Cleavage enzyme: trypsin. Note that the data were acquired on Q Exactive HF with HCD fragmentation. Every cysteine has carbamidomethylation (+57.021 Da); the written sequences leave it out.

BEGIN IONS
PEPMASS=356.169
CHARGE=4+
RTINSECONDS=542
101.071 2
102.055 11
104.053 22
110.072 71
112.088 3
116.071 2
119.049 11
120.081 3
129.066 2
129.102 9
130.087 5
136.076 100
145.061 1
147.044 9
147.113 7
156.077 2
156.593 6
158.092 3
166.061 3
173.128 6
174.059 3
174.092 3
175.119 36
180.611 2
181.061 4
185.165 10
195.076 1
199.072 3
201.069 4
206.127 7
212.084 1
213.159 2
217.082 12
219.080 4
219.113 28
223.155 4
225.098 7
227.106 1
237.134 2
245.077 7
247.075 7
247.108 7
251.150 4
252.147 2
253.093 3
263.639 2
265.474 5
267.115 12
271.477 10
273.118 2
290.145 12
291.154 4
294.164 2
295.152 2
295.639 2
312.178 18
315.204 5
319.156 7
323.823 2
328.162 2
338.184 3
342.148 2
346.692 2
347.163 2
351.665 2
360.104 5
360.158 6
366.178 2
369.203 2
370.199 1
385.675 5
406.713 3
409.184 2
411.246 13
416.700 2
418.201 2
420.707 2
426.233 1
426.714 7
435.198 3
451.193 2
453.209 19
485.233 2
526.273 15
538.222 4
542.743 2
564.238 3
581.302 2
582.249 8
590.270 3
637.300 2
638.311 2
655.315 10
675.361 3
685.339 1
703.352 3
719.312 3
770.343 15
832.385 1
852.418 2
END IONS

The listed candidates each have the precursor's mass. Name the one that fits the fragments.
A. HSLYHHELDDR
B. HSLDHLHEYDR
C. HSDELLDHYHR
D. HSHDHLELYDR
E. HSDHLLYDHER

Option B, HSLDHLHEYDR. Matched b and y ions stand at 6 for A, 18 for B, 6 for C, 7 for D and 9 for E.

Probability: 99%
Matched peaks:
m/z 102.055: E immonium
m/z 110.072: H immonium
m/z 112.088: R-NH3 immonium
m/z 136.076: Y immonium
m/z 158.092: y1-NH3
m/z 175.119: y1
m/z 223.155: int. HL-CO
m/z 225.098: b2
m/z 227.106: b4 2+
m/z 251.150: int. HL
m/z 253.093: int. DH
m/z 273.118: y2-NH3
m/z 290.145: y2
m/z 295.639: b5 2+
m/z 323.823: b8 3+
m/z 338.184: b3
m/z 351.665: precursor-H2O 4+
m/z 360.158: y5 2+
m/z 366.178: int. LDH
m/z 416.700: y6 2+
m/z 420.707: b7 2+
m/z 435.198: b4-H2O
m/z 453.209: b4
m/z 485.233: b8 2+
m/z 542.743: y8 2+
m/z 564.238: y4-H2O
m/z 582.249: y4
m/z 590.270: b5
m/z 675.361: a6
m/z 685.339: b6-H2O
m/z 703.352: b6
m/z 719.312: y5
m/z 832.385: y6